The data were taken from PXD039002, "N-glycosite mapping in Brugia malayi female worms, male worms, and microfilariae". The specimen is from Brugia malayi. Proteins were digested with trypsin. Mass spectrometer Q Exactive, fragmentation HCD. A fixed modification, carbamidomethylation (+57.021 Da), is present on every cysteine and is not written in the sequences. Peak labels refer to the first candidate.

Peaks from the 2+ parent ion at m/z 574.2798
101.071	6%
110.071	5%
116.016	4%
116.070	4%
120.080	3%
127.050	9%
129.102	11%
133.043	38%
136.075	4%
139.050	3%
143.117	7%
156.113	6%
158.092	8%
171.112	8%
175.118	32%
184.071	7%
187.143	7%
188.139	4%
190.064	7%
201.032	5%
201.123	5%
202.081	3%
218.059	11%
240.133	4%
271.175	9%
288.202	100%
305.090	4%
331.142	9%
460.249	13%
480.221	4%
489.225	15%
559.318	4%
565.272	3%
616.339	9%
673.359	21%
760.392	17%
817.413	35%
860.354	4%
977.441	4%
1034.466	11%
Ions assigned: y1 (175.118), y2 (288.202), y4 (460.249), y5 (559.318), y6 (616.339), y7 (673.359), y8 (760.392), y9 (817.413), y10 (977.441), y10(2+) (489.225), y11 (1034.466), b2 (171.112), b3 (331.142), b10 (860.354), y1-NH3 (158.092), y2-NH3 (271.175), y10-H2O(2+) (480.221), a2 (143.117), prec-H2O(2+) (565.272), GSG-H2O internal (184.071), GC-CO internal (190.064), GSG internal (202.081), GC internal (218.059), CGS internal (305.090), Imm-C(cam) (133.043)
Sequences that fit:
* LGCGSGGVGDIR	99%
Modifications: only the fixed ones | Calculated monoisotopic mass: 1146.5452 Da | Error: -0.1 ppm | Observed mass: 1146.545 Da | Stretches of unproven order: G9-D10